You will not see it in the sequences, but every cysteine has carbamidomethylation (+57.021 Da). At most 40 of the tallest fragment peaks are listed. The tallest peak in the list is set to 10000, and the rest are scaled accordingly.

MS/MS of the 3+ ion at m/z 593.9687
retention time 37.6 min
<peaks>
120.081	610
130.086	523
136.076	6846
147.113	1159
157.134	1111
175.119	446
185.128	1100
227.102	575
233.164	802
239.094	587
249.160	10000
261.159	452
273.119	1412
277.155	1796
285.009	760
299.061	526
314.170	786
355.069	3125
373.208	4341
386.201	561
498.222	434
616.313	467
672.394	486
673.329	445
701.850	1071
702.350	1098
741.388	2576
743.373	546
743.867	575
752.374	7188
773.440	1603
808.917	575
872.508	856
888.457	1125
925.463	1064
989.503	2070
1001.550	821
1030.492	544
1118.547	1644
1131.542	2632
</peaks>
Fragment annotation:
  147.113 y1 +K
  373.208 y3 +PE
  741.388 y6 +PRD
  888.457 y7 +F
  989.503 y8 +T
  1118.547 y9 +E
  616.313 y10(2+) +L
  701.850 y12(2+) +GN
  752.374 y13(2+) +T
  808.917 y14(2+) +I
  277.155 b2 +YI
  130.086 y1-17
  743.373 y13-18(2+)
  743.867 b13-18(2+)
  249.160 a2
  227.102 int. PE
  273.119 int. TGN
  386.201 int. ITGN
  120.081 imm F
  136.076 imm Y
  702.350 y12(2+) 13C
Sequences that fit:
#1 YITGNLETFPRDPEK | firm
Molecular formula: C80H122N20O26
Calculated monoisotopic mass: 1778.8839 Da
Precursor mass error: +0.2 ppm
Matched intensity: 72%
Source protein: Protein sel-1 homolog 3 (SEL1L3, Q68CR1)
Protein positions: 845-859
Neutral mass: 1778.884 Da

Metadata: The sample under study is from Homo sapiens. Fragmentation was carried out by HCD.